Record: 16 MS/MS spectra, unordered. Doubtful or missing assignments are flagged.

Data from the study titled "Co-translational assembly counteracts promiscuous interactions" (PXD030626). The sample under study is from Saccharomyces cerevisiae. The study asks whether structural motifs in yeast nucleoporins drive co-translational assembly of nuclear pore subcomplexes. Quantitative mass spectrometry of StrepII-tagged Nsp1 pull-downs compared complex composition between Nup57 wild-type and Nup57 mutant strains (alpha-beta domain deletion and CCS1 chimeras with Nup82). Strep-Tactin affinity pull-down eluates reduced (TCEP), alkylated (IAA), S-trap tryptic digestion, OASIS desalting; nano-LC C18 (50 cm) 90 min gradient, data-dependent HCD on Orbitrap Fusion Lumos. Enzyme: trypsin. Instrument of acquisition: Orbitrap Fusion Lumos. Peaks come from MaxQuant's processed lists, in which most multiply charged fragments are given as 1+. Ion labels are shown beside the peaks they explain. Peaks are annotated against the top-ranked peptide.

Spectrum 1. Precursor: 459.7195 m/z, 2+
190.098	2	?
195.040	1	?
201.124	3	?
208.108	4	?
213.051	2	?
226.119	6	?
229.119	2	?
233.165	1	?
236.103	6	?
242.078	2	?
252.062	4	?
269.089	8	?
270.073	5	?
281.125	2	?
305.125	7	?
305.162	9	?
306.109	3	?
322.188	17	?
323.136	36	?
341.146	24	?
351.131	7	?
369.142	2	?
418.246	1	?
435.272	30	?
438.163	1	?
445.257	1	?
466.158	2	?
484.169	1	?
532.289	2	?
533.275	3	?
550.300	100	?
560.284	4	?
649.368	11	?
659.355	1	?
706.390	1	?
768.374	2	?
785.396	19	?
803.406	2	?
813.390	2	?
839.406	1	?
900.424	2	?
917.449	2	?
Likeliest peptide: no confident match

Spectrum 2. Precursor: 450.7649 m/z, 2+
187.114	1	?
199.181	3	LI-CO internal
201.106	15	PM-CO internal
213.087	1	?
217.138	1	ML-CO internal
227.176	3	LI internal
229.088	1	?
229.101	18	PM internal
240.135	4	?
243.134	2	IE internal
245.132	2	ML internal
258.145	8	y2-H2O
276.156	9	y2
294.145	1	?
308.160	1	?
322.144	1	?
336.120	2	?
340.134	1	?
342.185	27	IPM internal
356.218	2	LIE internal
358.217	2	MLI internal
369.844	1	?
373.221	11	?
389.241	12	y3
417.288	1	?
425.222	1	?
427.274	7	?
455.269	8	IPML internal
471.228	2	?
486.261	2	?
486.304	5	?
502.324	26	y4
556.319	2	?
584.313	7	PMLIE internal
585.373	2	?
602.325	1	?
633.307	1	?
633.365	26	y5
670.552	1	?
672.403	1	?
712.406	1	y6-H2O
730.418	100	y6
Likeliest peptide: GIPMLIEK
How sure: good
Calculated mass: 899.5150 Da

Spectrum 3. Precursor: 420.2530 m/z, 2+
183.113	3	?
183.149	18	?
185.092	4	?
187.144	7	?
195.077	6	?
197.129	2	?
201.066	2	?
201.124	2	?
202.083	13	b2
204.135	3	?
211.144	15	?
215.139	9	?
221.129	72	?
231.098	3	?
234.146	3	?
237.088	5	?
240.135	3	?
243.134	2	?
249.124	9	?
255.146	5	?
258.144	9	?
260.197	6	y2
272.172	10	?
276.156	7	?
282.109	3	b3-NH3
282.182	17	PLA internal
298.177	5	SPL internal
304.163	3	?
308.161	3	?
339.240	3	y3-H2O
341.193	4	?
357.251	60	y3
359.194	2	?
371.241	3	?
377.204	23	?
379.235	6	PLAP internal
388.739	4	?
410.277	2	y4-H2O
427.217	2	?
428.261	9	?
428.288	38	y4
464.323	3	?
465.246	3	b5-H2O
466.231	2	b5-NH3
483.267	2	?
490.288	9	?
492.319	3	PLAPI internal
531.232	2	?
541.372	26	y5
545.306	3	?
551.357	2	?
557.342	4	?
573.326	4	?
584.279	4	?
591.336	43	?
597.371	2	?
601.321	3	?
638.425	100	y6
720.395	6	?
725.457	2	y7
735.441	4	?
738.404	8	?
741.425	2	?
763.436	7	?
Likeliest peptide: NSPLAPIK
How sure: good
Calculated mass: 838.4913 Da

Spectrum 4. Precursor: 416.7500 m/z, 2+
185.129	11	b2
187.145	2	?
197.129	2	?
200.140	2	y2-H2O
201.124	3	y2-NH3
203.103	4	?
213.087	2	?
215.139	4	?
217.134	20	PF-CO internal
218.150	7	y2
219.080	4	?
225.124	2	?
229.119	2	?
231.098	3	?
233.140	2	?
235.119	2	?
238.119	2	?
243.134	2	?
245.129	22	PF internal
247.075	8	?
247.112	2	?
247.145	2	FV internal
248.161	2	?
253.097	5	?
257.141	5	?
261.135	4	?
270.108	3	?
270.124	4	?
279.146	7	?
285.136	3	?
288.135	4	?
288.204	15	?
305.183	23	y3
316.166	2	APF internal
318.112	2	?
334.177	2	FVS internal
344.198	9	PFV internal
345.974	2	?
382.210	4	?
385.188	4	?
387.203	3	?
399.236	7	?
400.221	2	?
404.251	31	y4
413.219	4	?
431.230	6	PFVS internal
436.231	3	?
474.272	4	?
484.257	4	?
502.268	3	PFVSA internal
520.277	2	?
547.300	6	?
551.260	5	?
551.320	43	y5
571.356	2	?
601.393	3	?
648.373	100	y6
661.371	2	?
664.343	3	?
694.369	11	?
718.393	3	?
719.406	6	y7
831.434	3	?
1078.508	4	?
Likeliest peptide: LAPFVSAK
How sure: good
Calculated mass: 831.4854 Da

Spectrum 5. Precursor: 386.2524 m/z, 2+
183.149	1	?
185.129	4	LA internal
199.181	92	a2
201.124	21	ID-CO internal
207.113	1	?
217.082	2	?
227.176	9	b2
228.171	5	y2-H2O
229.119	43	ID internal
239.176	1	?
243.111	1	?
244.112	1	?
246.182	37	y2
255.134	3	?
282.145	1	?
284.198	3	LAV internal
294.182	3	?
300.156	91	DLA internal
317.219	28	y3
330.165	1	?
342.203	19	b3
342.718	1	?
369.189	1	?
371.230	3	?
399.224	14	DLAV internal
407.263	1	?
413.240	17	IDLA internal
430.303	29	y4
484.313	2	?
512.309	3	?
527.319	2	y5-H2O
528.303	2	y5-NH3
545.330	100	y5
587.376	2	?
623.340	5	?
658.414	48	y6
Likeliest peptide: LIDLAVK
How sure: good
Calculated mass: 770.4902 Da

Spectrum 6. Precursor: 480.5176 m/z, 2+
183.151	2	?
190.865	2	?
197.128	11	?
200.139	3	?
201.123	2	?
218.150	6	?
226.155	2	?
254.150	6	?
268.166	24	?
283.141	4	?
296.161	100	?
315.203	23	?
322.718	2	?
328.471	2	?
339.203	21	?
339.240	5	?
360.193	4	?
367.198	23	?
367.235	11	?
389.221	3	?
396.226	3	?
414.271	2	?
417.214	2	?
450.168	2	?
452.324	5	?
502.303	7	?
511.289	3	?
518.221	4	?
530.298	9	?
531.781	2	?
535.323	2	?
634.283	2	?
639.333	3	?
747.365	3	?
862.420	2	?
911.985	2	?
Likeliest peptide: no peptide assigned

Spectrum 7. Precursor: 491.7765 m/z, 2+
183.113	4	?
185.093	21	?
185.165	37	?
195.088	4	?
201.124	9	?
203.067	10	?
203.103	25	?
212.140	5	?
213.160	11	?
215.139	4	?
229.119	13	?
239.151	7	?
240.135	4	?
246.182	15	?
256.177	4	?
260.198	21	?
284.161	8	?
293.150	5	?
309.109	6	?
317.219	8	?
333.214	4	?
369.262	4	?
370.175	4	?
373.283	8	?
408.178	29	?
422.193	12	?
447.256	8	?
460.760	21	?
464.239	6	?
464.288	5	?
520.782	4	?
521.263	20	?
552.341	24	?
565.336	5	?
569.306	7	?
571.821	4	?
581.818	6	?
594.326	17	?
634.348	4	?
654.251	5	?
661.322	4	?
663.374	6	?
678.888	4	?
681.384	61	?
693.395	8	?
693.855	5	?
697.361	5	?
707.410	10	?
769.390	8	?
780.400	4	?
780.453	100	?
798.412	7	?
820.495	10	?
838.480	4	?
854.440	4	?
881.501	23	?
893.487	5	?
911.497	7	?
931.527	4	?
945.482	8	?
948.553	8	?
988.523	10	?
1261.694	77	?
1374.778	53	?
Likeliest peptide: not identified

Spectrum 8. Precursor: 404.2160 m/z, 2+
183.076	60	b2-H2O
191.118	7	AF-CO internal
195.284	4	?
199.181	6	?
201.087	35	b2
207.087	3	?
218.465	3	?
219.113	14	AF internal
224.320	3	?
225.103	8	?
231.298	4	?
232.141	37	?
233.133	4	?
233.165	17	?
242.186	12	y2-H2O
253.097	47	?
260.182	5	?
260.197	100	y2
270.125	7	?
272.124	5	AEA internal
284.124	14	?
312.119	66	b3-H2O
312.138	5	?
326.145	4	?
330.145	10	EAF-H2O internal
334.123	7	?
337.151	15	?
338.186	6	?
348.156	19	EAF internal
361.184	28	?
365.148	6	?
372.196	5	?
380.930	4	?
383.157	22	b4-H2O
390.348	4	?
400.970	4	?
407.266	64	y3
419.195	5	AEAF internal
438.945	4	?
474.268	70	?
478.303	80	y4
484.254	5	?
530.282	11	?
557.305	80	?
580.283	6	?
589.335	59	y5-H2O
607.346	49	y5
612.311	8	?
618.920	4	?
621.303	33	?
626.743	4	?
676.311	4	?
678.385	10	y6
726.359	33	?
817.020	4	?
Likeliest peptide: EAEAFLK
How sure: good
Calculated mass: 806.4174 Da

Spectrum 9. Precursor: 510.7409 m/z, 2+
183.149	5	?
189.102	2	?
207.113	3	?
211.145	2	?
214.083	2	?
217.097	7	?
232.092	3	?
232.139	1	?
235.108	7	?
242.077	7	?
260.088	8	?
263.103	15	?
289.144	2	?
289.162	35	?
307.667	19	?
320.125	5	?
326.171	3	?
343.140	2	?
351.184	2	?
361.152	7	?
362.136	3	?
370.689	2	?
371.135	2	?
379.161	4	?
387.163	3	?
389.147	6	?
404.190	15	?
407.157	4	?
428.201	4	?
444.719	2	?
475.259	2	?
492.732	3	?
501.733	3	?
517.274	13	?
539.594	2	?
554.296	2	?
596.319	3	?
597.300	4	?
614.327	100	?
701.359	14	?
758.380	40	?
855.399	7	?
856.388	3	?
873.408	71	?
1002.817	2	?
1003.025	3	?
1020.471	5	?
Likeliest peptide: unassigned

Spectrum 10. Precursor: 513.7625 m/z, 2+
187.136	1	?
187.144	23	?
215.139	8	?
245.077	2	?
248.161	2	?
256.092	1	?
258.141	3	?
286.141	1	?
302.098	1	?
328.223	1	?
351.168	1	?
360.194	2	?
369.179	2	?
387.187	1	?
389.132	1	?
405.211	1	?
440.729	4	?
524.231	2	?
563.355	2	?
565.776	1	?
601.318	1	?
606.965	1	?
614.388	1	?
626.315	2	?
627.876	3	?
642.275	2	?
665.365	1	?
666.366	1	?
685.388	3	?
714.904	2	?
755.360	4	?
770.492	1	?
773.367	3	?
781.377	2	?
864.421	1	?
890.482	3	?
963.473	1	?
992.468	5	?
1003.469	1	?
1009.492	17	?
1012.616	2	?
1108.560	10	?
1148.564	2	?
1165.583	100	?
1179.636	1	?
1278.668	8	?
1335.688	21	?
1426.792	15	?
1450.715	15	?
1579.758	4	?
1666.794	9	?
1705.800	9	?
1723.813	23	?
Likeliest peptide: no peptide assigned

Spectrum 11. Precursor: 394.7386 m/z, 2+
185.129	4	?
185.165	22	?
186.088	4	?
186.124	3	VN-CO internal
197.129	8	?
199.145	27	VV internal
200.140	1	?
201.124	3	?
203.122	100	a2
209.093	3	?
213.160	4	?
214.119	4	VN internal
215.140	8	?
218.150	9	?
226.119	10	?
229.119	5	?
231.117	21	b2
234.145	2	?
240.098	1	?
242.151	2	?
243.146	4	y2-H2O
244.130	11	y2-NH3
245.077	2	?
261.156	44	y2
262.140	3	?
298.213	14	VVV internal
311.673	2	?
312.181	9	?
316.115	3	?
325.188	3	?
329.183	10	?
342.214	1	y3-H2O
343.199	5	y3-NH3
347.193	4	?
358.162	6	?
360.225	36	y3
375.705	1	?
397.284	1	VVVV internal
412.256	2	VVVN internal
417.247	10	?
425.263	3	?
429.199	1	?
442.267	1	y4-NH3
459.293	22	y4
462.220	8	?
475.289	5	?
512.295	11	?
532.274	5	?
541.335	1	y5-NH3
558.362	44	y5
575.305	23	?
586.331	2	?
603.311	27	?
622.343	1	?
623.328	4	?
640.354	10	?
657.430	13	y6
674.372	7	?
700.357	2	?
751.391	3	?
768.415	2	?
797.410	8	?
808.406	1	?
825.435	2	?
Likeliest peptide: MVVVVNK
How sure: good
Calculated mass: 787.4626 Da

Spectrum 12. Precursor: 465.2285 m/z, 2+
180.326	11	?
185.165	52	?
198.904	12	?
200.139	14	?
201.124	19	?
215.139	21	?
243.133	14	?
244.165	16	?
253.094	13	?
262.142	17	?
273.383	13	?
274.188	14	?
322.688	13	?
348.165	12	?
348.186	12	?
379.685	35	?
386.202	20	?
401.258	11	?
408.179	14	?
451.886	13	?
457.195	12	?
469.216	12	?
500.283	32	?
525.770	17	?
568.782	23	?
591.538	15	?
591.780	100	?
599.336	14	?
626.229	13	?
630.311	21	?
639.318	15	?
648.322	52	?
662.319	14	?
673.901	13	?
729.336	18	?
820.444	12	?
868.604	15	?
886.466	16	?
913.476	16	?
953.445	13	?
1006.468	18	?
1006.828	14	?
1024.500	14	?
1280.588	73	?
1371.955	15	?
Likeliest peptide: no reliable match

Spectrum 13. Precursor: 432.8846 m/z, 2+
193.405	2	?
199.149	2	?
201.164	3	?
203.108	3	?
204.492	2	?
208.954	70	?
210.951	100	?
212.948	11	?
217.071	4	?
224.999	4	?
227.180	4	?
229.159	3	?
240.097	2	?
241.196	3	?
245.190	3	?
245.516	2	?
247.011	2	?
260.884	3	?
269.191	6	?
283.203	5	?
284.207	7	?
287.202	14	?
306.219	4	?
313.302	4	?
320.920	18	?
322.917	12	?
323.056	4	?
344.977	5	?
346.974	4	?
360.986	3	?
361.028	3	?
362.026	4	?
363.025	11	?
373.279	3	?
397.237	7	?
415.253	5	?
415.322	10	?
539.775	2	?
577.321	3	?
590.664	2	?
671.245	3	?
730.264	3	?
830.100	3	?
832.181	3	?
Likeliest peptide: unidentified

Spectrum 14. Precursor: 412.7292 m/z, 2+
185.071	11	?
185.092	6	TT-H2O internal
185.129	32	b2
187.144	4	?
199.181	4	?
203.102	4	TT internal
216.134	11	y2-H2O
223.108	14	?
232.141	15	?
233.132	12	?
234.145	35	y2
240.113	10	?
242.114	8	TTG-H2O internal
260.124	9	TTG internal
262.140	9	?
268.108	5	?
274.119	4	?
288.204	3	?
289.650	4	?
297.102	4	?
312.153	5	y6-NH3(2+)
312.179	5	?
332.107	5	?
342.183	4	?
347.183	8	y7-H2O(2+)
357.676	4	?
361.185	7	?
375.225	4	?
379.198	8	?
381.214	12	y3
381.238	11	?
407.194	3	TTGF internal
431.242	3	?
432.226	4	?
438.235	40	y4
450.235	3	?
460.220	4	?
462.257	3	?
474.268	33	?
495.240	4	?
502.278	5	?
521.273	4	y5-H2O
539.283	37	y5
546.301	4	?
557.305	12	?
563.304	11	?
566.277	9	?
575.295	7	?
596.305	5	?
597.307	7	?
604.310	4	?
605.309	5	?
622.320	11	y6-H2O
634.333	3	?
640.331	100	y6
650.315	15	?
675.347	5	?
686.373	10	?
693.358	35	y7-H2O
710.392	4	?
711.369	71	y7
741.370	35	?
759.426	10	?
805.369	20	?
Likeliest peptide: LATTGFSK
How sure: good
Calculated mass: 823.4440 Da

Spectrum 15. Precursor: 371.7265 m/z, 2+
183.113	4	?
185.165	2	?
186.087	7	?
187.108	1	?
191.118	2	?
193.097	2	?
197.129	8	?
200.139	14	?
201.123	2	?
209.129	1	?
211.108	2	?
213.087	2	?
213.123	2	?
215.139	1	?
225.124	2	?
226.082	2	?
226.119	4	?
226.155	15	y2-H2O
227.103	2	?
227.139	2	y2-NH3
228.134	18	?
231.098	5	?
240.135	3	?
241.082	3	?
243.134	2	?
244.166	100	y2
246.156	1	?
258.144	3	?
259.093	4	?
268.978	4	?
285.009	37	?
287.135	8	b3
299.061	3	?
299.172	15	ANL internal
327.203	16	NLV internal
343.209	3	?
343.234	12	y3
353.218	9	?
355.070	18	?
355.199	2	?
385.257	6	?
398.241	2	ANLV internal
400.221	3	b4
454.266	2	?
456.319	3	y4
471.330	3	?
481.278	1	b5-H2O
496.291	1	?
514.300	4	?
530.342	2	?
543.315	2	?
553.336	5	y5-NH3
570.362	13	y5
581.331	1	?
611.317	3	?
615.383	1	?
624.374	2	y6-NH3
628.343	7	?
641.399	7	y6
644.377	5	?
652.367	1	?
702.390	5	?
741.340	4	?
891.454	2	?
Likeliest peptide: TANLVPK
How sure: good
Calculated mass: 741.4385 Da

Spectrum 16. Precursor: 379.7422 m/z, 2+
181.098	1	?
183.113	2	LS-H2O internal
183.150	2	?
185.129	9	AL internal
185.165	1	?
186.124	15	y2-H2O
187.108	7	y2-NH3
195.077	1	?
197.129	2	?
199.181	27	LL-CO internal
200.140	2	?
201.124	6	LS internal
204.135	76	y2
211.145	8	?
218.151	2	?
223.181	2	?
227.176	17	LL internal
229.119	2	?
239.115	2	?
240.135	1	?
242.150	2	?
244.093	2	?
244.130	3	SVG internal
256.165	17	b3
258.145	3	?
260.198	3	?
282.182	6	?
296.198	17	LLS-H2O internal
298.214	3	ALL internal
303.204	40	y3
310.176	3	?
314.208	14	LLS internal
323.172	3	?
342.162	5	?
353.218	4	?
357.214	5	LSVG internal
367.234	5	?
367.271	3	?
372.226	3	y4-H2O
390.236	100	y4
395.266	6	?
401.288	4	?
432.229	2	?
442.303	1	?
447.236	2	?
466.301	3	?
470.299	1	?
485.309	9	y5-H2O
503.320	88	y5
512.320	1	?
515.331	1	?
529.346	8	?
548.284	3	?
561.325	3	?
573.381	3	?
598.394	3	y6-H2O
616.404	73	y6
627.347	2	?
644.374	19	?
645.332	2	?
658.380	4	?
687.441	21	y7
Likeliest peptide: AALLSVGK
How sure: good
Calculated mass: 757.4698 Da